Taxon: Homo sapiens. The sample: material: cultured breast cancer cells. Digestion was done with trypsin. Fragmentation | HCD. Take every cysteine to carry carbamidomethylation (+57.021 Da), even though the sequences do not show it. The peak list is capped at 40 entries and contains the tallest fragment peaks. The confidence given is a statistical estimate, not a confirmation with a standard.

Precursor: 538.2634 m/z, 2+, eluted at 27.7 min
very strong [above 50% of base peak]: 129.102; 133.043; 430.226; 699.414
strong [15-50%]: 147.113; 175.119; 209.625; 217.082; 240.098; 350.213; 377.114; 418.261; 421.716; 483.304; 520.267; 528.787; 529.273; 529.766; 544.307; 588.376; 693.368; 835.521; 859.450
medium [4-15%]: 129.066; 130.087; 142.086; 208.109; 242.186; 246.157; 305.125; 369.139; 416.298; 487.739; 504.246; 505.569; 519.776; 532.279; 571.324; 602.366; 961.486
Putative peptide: TDCPADRLK, 99%
Modifications: only the fixed ones; Monoisotopic mass: 1074.5128 Da; Intensity explained: 55%; Backbone bonds with an ion: 6 of 8; From protein: Mitogen-activated protein kinase kinase kinase 4 (MAP3K4, Q9Y6R4); Taxon: Homo sapiens; Neutral mass: 1074.512 Da
Fragment ions: y1-18 at 129.102, y1-17 at 130.087, C(cam) immonium at 133.043, y1 at 147.113, b2 at 217.082, y2-18 at 242.186, y6^2 at 350.213, b3 at 377.114, y3 at 416.298, y7-17^2 at 421.716, y7^2 at 430.226, y8^2 at 487.739, y5 at 602.366, y6 at 699.414, y7 at 859.450